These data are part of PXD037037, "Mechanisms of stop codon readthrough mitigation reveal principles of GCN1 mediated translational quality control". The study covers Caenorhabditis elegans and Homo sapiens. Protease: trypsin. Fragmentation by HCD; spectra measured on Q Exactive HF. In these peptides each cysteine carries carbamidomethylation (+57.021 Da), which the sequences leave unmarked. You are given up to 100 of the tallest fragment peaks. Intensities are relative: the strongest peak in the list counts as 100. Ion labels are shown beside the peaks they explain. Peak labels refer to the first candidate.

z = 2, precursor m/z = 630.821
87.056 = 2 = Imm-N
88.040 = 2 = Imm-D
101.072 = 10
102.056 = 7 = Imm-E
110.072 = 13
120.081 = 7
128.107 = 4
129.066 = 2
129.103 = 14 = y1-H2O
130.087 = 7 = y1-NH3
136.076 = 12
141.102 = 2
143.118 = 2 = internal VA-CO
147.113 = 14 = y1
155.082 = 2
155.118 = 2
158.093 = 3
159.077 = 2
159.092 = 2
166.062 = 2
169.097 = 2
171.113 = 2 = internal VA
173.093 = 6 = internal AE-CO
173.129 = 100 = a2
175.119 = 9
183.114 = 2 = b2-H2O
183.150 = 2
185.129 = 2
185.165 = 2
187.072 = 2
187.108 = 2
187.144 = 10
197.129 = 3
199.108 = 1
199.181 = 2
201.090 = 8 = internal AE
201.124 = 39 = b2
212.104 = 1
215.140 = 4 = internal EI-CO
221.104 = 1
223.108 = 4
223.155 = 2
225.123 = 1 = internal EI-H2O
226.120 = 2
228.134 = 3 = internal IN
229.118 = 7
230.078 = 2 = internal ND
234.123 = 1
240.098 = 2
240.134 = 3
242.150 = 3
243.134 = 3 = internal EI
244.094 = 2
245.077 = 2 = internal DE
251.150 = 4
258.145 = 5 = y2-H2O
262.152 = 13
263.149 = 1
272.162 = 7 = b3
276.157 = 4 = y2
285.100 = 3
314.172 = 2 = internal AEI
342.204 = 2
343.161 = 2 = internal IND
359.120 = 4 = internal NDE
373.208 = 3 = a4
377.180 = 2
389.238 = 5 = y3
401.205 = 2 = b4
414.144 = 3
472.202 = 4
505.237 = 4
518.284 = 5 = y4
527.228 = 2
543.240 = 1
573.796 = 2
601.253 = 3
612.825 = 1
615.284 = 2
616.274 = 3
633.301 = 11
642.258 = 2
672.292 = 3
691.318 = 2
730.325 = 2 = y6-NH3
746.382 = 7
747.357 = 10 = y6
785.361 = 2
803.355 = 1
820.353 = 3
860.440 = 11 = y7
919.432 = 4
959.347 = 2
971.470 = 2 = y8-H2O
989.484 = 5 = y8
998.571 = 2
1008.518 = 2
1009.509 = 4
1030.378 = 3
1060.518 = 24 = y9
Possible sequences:
1) TVAEINDELEK, 99%
Modifications: none | Calculated monoisotopic mass: 1259.6245 Da | Matched intensity: 58% | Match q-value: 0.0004 | Protein: Non-muscle myosin heavy chain II (nmy-2, Q22869) | Observed mass: 1259.627 Da | Termini: one end was not made by the enzyme